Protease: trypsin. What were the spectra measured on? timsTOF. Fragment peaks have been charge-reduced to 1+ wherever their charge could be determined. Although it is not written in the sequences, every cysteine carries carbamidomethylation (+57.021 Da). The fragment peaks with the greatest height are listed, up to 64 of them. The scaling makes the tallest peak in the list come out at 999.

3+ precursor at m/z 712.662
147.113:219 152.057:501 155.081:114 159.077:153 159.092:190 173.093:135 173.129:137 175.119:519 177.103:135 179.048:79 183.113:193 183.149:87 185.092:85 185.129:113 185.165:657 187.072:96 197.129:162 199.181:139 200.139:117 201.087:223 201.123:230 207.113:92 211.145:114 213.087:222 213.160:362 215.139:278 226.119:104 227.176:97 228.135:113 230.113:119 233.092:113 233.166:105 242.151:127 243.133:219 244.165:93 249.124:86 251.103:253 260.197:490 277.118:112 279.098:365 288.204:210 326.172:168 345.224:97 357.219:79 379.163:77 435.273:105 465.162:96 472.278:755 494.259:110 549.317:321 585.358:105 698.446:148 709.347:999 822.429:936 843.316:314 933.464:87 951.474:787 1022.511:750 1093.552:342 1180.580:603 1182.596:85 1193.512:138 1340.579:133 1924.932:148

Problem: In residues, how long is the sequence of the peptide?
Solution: It has 19 residues.

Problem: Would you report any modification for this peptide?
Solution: None.

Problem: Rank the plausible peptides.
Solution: YDADSSGFISAAELCNFLR
Confidence in the match: 99%
Not ruled out: -

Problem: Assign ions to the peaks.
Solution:
mz,ion
709.35,y5
822.43,y6
951.47,y7
1022.51,y8
1180.58,y10
175.12,y1
279.10,b2
1093.55,y9
549.32,y4
843.32,b8
215.14,EL-CO internal
251.10,a2
201.12,IS internal
201.09,AE internal
243.13,EL internal
288.20,y2
183.11,IS-H2O internal
159.08,SA internal
173.13,IS-CO internal
173.09,AE-CO internal
230.11,SAA internal
435.27,y3
187.07,DA internal
465.16,b4
933.46,y7-H2O
379.16,SSGF internal

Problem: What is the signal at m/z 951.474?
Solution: The ion y7 accounts for m/z 951.474: the last 7 residues (ELCNFLR), charge 1+.

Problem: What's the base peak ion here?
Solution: mz=709.347; ion=y5; description=the last 5 residues (CNFLR), charge 1+

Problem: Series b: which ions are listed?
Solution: b2, b4 and b8.